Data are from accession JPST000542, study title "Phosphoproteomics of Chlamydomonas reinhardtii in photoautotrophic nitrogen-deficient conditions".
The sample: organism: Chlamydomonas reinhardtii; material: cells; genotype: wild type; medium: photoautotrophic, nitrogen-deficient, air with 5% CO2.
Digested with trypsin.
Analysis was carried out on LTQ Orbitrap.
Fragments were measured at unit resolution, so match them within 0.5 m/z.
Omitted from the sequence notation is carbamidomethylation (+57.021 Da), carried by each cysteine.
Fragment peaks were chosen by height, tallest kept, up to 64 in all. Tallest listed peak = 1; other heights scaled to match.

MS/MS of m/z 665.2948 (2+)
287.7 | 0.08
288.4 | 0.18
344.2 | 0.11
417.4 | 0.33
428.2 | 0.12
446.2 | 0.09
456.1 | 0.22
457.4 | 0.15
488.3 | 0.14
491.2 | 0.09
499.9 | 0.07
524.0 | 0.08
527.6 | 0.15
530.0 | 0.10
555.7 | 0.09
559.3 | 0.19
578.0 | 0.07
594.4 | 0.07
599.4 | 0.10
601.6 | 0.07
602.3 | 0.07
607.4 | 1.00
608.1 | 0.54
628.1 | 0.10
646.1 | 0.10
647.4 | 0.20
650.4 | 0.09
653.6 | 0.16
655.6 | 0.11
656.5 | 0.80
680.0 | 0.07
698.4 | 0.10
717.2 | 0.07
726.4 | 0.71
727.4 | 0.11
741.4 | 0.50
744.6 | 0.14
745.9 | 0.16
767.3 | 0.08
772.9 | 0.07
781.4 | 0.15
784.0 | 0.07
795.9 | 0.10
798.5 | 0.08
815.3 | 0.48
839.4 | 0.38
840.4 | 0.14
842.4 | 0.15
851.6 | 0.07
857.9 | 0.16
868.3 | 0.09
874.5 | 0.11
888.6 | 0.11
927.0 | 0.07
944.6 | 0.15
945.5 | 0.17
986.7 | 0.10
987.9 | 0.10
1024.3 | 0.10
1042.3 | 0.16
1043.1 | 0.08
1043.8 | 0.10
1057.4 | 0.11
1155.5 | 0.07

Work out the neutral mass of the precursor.
Evaluating 2 × (m/z − 1.00728) gives 1328.575 Da.

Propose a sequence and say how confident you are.
DGNGFIS[Phospho]AAELR
Posterior probability: 99%
Also possible: n/a

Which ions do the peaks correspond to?
m/z 288.4: y2
m/z 344.2: b4
m/z 417.4: y3
m/z 488.3: y4
m/z 491.2: b5
m/z 559.3: y5
m/z 608.1: y11^2+
m/z 656.5: prec-H2O^2+
m/z 726.4: y6
m/z 727.4: y6 iso1
m/z 741.4: y7-H3PO4
m/z 815.3: b9-H3PO4
m/z 839.4: y7
m/z 840.4: y7 iso1
m/z 842.4: b8
m/z 888.6: y8-H3PO4
m/z 944.6: b10-H3PO4
m/z 945.5: y9-H3PO4
m/z 986.7: y8
m/z 1024.3: b10-H2O
m/z 1042.3: b10
m/z 1043.1: b10 iso1
m/z 1043.8: y9
m/z 1155.5: b11

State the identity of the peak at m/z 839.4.
Ion: y7. m/z: 839.4. Corresponds to the last 7 residues (ISAAELR), charge 1+.